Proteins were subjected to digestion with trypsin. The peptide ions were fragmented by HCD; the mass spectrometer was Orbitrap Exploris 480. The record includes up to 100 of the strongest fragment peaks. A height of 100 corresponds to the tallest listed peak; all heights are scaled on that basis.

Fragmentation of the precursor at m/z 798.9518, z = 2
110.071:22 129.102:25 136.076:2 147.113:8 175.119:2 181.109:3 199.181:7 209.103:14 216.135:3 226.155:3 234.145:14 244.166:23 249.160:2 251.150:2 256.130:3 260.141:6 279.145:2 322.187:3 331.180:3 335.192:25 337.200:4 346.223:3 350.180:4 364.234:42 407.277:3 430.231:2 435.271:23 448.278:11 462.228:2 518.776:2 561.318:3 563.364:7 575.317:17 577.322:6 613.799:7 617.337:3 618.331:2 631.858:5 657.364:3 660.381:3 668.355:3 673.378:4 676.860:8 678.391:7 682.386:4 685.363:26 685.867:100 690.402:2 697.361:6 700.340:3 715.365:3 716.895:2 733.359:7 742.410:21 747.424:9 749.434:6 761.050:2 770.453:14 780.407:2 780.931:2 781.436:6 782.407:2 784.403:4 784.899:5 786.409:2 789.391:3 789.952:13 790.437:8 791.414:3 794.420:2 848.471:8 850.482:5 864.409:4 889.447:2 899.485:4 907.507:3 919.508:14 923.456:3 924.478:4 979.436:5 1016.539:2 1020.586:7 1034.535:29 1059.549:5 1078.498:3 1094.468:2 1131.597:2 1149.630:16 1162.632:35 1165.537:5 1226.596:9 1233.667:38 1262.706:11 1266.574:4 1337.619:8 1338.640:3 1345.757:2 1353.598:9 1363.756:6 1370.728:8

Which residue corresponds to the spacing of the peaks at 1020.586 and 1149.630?
The gap amounts to 129.044; the matching residue is glutamate (E) at residue mass 129.043.

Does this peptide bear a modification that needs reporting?
No.

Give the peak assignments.
147.113 y1+, 234.145 y2+, 335.192 y3+, 448.278 y4+, 577.322 y5+, 690.402 y6+, 747.424 y7+, 848.471 y8+, 919.508 y9+, 1034.535 y10+, 1162.632 y11+, 1233.667 y12+, 617.337 y12++, 1370.728 y13+, 685.867 y13++, 742.410 y14++, 364.234 b3+, 435.271 b4+, 563.364 b5+, 678.391 b6+, 749.434 b7+, 850.482 b8+, 907.507 b9+, 1020.586 b10+, 1149.630 b11+, 575.317 b11++, 1262.706 b12+, 631.858 b12++, 1363.756 b13+, 682.386 b13++, 129.102 y1-H2O+, 216.135 y2-H2O+, 673.378 y6-NH3+, 676.860 y13-H2O++, 346.223 b3-H2O+, 660.381 b6-H2O+, 1345.757 b13-H2O+, 716.895 b14-H2O++, 199.181 a2+, 407.277 a4+, 789.952 precursor-H2O++, 790.437 precursor-NH3++, 181.109 int. HA-CO, 209.103 int. HA, 251.150 int. LH, 322.187 int. LHA, 337.200 int. HAK, 110.071 immonium H

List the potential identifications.
ILHAKDATGLEITSK, probability 99%

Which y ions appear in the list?
y1, y2, y3, y4, y5, y6, y7, y8, y9, y10, y11, y12, y13 and y14.

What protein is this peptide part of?
L-aspartate oxidase (Amuc_1079, B2UR20), residues 121 to 135.

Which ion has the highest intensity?
Peak at m/z 685.867, assigned y13++: the last 13 residues (HAKDATGLEITSK), charge 2+.

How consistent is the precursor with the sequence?
Compared with the calculated m/z (798.9514), the error amounts to +0.5 ppm.